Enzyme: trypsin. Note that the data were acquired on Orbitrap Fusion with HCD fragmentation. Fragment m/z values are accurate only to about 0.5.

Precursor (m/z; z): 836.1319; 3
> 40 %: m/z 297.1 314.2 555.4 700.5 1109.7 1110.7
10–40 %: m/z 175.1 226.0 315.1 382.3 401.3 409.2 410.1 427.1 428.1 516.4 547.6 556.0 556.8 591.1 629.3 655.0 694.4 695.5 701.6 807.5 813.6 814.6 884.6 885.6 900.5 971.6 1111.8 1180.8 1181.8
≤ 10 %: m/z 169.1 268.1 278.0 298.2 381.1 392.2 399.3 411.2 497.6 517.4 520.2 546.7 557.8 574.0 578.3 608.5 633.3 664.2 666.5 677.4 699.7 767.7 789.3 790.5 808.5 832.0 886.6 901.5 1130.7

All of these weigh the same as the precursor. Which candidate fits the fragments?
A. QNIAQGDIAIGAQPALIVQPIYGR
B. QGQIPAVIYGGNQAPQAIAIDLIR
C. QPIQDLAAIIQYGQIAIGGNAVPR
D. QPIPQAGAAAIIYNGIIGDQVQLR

Select B (QGQIPAVIYGGNQAPQAIAIDLIR).

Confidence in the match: 99%
Assigned peaks:
* 169.1 = b2-NH3
* 175.1 = y1
* 297.1 = b3-NH3
* 314.2 = b3
* 399.3 = a4
* 401.3 = y3
* 409.2 = b4-H2O
* 427.1 = b4
* 428.1 = b4 isotope
* 516.4 = y4
* 555.4 = y10^2+
* 578.3 = b6-NH3
* 591.1 = y11^2+ or b12-H2O^2+
* 629.3 = y5
* 655.0 = y12^2+ or b13-H2O^2+
* 664.2 = b13^2+
* 666.5 = a7
* 677.4 = b7-NH3
* 694.4 = b7
* 695.5 = b7 isotope
* 699.7 = b14^2+
* 700.5 = y6
* 701.6 = y6 isotope
* 807.5 = b8
* 808.5 = b8 isotope
* 813.6 = y7
* 814.6 = y7 isotope
* 884.6 = y8
* 885.6 = y8 isotope
* 1109.7 = y10
* 1110.7 = y10 isotope
* 1180.8 = y11